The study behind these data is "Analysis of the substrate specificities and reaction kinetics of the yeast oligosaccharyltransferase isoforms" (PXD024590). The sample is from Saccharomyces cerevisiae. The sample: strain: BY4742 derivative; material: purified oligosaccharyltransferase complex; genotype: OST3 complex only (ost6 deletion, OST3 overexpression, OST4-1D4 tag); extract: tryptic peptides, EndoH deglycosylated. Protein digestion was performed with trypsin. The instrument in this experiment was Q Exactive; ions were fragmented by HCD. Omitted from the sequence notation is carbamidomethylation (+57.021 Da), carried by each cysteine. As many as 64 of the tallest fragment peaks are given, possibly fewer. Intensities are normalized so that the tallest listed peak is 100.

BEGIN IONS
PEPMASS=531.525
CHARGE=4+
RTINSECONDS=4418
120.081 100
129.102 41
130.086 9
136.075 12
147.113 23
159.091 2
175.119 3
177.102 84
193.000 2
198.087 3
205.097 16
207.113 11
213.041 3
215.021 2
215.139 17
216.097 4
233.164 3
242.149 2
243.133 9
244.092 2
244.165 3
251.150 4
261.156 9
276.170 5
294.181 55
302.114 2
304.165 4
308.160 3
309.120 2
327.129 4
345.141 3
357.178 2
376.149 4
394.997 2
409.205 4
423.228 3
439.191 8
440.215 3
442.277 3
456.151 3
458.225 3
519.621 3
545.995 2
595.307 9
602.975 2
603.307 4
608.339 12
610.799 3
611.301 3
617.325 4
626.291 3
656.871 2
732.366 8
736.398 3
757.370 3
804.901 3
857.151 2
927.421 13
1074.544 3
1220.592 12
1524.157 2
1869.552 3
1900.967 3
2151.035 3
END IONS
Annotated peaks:
- 147.113: y1 +K
- 294.181: y2 +F
- 409.205: y3 +D
- 595.307: y5 +SV
- 732.366: y6 +H
- 423.228: y7++ +L
- 1220.592: y10 +PYD
- 610.799: y10++
- 205.097: b2 +GF
- 129.102: y1-H2O
- 130.086: y1-NH3
- 276.170: y2-H2O
- 1900.967: y16-H2O
- 177.102: a2
- 198.087: int. NT-H2O
- 215.139: int. TL
- 216.097: int. NT
- 243.133: int. LE
- 244.092: int. EN
- 251.150: int. LH
- 327.129: int. ENT-H2O
- 345.141: int. ENT
- 357.178: int. LEN
- 376.149: int. PYD
- 439.191: int. HSVD
- 458.225: int. LENT
- 626.291: int. PYDLH
- 120.081: imm(F)
- 136.075: imm(Y)
- 611.301: y10++ isotope
Call: GFLENTLKPYDLHSVDFK
Posterior probability: 0.90
Chemical formula: C99H147N23O29
Bond coverage: 8 of 17
Taxon: Saccharomyces cerevisiae
Measured neutral mass: 2122.071 Da
Stretches of unproven order: G1-F2, L3-K8, P9-D11, S14-V15